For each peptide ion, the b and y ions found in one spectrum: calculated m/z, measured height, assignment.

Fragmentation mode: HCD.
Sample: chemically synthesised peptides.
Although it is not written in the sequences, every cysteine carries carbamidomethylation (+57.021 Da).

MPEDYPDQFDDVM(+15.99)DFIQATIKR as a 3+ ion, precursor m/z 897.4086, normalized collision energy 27
1027.996,100.0 = y17++
716.441,65.9 = y6+
636.233,63.5 = b5+
473.170,47.2 = b4+
829.525,36.5 = y7+
358.143,29.2 = b3+
588.383,27.4 = y5+
175.119,22.8 = y1+
1091.621,22.7 = y9+
976.594,21.0 = y8+
1353.494,21.0 = b11+
517.346,19.4 = y4+
1109.528,16.2 = y18++
303.214,15.6 = y2+
229.101,14.4 = b2+
1238.656,14.2 = y10+
488.801,14.0 = y8++
976.372,13.0 = b8+
415.266,11.9 = y7++
619.832,11.5 = y10++
1167.041,11.2 = y19++
416.298,10.1 = y3+
1231.563,9.7 = y20++
921.956,8.9 = y15++
669.366,8.7 = y11++
857.927,8.7 = y14++
979.470,6.4 = y16++
726.879,6.3 = y12++

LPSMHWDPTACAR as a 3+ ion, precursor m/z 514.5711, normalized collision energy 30
675.324,100.0 = y6+
714.811,75.6 = y12++
477.224,32.1 = y4+
557.248,31.1 = y9++
790.351,27.1 = y7+
976.431,26.8 = y8+
666.285,25.5 = y11++
338.166,25.0 = y6++
578.271,18.7 = y5+
175.119,14.2 = y1+
406.187,10.4 = y3+
867.382,9.5 = b7+
434.195,8.1 = b7++
622.769,5.5 = y10++
211.144,5.0 = b2+
566.276,5.0 = b5+
1113.489,4.5 = y9+
246.156,2.9 = y2+

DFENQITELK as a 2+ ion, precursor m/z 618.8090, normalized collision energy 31
490.287,100.0 = y4+
974.515,93.7 = y8+
845.473,91.0 = y7+
263.103,89.9 = b2+
603.371,60.4 = y5+
260.197,54.2 = y2+
147.113,34.2 = y1+
731.430,29.1 = y6+
389.239,24.5 = y3+
392.145,19.2 = b3+
634.247,13.9 = b5+
506.188,10.0 = b4+
747.331,3.5 = b6+
977.421,1.5 = b8+
423.240,1.3 = y7++
848.378,1.0 = b7+
561.295,1.0 = y9++
366.219,0.9 = y6++

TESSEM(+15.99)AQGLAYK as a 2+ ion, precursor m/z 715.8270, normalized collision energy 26
231.098,100.0 = b2+
1200.557,59.7 = y11+
381.213,49.9 = y3+
551.319,40.2 = y5+
750.414,36.7 = y7+
310.176,34.4 = y2+
897.450,30.9 = y8+
600.782,27.5 = y11++
147.113,26.9 = y1+
318.130,25.6 = b3+
1113.525,24.7 = y10+
679.377,23.0 = y6+
1026.492,18.0 = y9+
513.750,8.4 = y9++
557.266,6.9 = y10++
494.297,6.8 = y4+
1121.478,5.7 = b11+
405.162,3.9 = b4+

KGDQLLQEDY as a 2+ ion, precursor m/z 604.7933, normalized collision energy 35
182.081,100.0 = y1+
542.293,47.0 = b5+
655.377,46.6 = b6+
297.108,43.6 = y2+
1027.505,22.6 = b9+
783.436,19.0 = b7+
429.209,13.6 = b4+
912.479,9.4 = b8+
301.151,8.3 = b3+
328.192,4.1 = b6++
554.209,2.9 = y4+
426.151,2.3 = y3+
186.124,1.6 = b2+
271.650,1.4 = b5++
456.743,1.0 = b8++
392.222,0.9 = b7++
667.293,0.4 = y5+

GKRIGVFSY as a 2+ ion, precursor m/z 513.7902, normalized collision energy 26
758.467,100.0 = b7+
423.253,93.8 = b8++
269.113,88.4 = y2+
611.399,56.3 = b6+
182.081,47.1 = y1+
845.499,35.3 = b8+
379.737,31.5 = b7++
416.182,18.8 = y3+
841.457,12.6 = y7+
342.225,9.0 = b3+
455.309,6.2 = b4+
512.330,5.4 = b5+
685.356,4.7 = y6+
186.124,3.7 = b2+
306.203,2.9 = b6++
485.279,2.1 = y8++
572.271,1.1 = y5+
515.250,1.0 = y4+

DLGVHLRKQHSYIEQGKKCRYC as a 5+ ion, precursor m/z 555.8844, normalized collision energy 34
179.048,100.0 = y1+
786.339,39.5 = y5+
658.244,38.7 = y4+
229.118,36.2 = b2+
550.260,33.9 = y8++
752.049,29.6 = y17+++
614.782,29.3 = y9++
796.371,28.7 = y12++
671.324,27.1 = y10++
797.736,26.9 = y18+++
393.673,19.4 = y5++
752.855,17.5 = y11++
486.231,16.7 = y7++
286.140,11.4 = b3+
457.720,10.9 = y6++
576.936,10.6 = y13+++
714.355,10.2 = y16+++
498.213,9.0 = y3+
864.901,8.4 = y13++
971.455,8.3 = y7+
592.836,5.5 = b10++
342.112,4.9 = y2+
914.434,4.6 = y6+
662.321,4.2 = y15+++
1099.514,3.9 = y8+
1228.556,2.7 = y9+
621.327,2.6 = b16+++
636.352,2.1 = b11++

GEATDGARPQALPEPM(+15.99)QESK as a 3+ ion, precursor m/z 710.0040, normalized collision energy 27
961.430,100.0 = y8+
187.071,65.0 = b2+
885.428,60.0 = y16++
481.218,56.1 = y8++
935.952,55.7 = y17++
971.470,48.4 = y18++
827.914,42.3 = y15++
735.334,38.4 = y6+
527.749,29.6 = b11++
258.108,29.2 = b3+
584.291,23.3 = b12++
1167.575,17.8 = b12+
1054.491,15.2 = b11+
359.156,13.7 = b4+
758.343,8.9 = b8+
763.885,8.7 = y13++
368.171,7.0 = y6++
492.231,6.6 = b10++
537.760,6.5 = y9++
685.835,6.4 = y12++
799.404,6.2 = y14++
474.183,5.7 = b5+
234.145,5.2 = y2+
864.377,5.0 = y7+
697.339,3.2 = b14++
983.454,3.0 = b10+
147.113,2.8 = y1+
1074.514,2.5 = y9+
602.242,2.0 = b7+
1145.551,1.9 = y10+
632.818,1.7 = b13++
1370.662,1.6 = y12+
363.187,1.4 = y3+

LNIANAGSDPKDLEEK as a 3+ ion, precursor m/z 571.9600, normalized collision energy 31
228.134,100.0 = b2+
687.331,80.7 = y13++
651.812,52.6 = y12++
743.873,50.4 = y14++
429.732,41.5 = y7++
858.457,28.5 = y7+
594.791,20.8 = y11++
276.155,16.6 = y2+
800.894,16.2 = y15++
559.272,16.0 = y10++
147.113,12.8 = y1+
341.218,12.2 = b3+
1117.537,9.7 = y10+
518.282,8.1 = y4+
633.309,7.9 = y5+
973.484,4.0 = y8+
1188.574,3.7 = y11+
405.198,3.4 = y3+
1060.516,3.4 = y9+
1302.617,3.3 = y12+
761.404,2.5 = y6+
530.761,2.5 = y9++
412.255,2.3 = b4+
1373.654,2.3 = y13+
597.336,1.7 = b6+
784.384,1.5 = b15++
526.298,1.3 = b5+